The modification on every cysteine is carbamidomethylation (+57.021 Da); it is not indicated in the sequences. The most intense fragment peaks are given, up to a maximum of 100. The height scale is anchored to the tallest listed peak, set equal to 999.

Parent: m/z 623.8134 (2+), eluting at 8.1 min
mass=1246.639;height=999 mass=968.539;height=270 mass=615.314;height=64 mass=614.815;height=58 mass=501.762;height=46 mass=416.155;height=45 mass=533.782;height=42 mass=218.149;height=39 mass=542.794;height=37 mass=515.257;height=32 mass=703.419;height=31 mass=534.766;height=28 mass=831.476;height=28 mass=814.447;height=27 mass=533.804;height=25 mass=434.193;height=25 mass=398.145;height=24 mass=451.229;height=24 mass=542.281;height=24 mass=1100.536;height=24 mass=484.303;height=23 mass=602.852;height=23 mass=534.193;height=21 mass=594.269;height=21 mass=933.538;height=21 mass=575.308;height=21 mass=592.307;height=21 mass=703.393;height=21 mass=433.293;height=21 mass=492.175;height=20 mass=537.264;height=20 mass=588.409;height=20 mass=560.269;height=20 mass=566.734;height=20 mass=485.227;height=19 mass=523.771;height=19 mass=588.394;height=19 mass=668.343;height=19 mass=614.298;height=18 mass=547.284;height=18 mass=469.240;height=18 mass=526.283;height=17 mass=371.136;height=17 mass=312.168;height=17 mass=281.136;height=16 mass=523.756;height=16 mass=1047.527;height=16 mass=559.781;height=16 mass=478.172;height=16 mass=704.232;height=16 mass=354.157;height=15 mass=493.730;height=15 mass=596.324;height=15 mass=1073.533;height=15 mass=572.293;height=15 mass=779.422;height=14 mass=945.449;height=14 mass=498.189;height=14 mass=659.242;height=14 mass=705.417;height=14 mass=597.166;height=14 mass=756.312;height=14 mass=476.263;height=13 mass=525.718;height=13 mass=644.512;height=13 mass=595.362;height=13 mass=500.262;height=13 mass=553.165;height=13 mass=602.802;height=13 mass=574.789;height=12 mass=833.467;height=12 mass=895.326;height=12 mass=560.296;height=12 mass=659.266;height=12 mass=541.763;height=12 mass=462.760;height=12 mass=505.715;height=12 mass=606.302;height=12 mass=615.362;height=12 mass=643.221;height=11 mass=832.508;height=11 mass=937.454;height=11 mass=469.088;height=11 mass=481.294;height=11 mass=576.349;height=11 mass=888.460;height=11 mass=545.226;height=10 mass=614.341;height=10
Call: YDHQDRLTAK
Confidence in the match: 99%
Molecular formula: C53H83N17O18
Calculated monoisotopic mass: 1245.6102 Da
Precursor error: +1.6 ppm
Cleavages seen: 6 of 9
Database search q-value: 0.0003
Measured neutral mass: 1245.612 Da
Order taken from the database: R6-T8, A9-K10
Ions assigned: 218.15 -> y2; 398.15 -> b3-H2O; 416.16 -> b3; 476.26 -> y8-NH3^2; 541.76 -> b9-H2O^2; 542.28 -> y9^2; 588.39 -> y5; 614.82 -> precursor-H2O^2; 615.31 -> precursor-H2O^2 M+1; 659.24 -> b5; 703.42 -> y6; 814.45 -> y7-NH3; 831.48 -> y7; 968.54 -> y8

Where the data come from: The sample material stems from Arabidopsis thaliana. Sample details: material: seedlings; time: 10 days; extract: anti-GFP immunoprecipitation. Cleavage enzyme: trypsin. How were the spectra acquired? On timsTOF Pro, using CID.